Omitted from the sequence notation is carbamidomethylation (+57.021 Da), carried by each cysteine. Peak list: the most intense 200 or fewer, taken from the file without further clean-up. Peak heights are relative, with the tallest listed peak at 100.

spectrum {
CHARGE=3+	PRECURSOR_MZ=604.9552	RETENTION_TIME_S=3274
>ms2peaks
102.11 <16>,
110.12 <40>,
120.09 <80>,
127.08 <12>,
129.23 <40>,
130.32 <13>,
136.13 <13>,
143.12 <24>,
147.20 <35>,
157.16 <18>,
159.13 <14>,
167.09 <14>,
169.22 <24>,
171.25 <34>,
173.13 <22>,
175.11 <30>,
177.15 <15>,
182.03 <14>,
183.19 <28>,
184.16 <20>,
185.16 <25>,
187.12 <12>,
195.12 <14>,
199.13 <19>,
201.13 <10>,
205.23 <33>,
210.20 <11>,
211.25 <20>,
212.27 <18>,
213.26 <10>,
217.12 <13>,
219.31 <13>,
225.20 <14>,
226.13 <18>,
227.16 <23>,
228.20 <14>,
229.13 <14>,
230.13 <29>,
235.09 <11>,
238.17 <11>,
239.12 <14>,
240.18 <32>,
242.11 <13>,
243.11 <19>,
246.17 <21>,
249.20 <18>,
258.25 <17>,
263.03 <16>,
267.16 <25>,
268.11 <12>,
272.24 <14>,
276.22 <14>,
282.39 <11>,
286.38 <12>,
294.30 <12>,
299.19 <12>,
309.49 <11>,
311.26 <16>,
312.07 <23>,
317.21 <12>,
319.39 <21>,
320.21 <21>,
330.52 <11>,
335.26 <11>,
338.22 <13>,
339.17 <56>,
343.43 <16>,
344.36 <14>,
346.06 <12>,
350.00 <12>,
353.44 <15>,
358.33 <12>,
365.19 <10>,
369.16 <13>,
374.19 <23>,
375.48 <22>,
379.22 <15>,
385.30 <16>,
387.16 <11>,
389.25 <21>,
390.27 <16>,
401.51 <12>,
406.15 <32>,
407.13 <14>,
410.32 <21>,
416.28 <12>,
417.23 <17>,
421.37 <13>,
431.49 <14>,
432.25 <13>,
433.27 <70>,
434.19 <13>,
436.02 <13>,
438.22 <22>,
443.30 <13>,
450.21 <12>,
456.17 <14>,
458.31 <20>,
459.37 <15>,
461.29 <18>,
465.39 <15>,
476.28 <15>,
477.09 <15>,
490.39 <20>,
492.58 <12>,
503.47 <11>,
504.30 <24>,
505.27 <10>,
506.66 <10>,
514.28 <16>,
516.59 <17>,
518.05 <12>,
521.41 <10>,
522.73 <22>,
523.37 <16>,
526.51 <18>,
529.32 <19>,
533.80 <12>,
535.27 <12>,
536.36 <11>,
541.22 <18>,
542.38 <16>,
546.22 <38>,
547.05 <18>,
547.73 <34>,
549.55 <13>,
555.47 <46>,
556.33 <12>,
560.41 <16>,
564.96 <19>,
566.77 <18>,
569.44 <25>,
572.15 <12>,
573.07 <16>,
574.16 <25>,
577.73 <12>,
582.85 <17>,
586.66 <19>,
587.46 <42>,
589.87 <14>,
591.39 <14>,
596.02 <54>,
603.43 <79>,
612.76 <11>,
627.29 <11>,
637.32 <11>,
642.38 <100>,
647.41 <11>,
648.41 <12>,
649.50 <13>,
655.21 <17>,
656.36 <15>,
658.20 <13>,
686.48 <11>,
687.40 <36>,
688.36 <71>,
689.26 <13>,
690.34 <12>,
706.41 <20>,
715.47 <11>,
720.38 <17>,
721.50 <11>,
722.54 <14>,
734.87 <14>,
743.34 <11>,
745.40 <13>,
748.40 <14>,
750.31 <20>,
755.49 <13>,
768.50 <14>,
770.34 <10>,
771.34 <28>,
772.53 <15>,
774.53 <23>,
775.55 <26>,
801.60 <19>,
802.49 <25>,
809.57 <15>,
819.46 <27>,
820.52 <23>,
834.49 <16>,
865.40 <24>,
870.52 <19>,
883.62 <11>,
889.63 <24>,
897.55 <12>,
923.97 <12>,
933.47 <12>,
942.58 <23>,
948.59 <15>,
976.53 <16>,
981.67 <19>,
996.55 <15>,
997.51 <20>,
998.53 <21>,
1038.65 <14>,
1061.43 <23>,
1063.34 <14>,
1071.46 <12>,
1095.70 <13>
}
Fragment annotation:
y1 175.11
y4 433.27
y5 546.22
y7 750.31
y8 865.40
b2 230.13
b6 706.41
b7 819.46
b6-18 688.36
y4 isotope 434.19
y5 isotope 547.05
b6-18 isotope 689.26
Call: KTM[Oxidation]IDTIEDM[Oxidation]GINSGR - secure
PTMs: oxidation on M3 and oxidation on M10
Chemical formula: C72H125N21O29S2
Precursor error: +2.4 ppm
Backbone bonds with an ion: 8 of 15
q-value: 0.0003
Observed mass: 1811.844 Da

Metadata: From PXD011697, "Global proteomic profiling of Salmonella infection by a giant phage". Organism: Salmonella phage SPN3US. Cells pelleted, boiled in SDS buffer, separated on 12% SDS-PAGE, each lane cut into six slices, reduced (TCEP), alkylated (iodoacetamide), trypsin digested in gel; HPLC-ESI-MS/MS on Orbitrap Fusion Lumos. Recorded for this sample: material: cells; medium: M9CA medium with glucose. The protein sample was treated with trypsin for digestion. Mass spectrometer: Orbitrap Fusion Lumos. Low-resolution MS/MS; allow 0.5 m/z on fragment masses.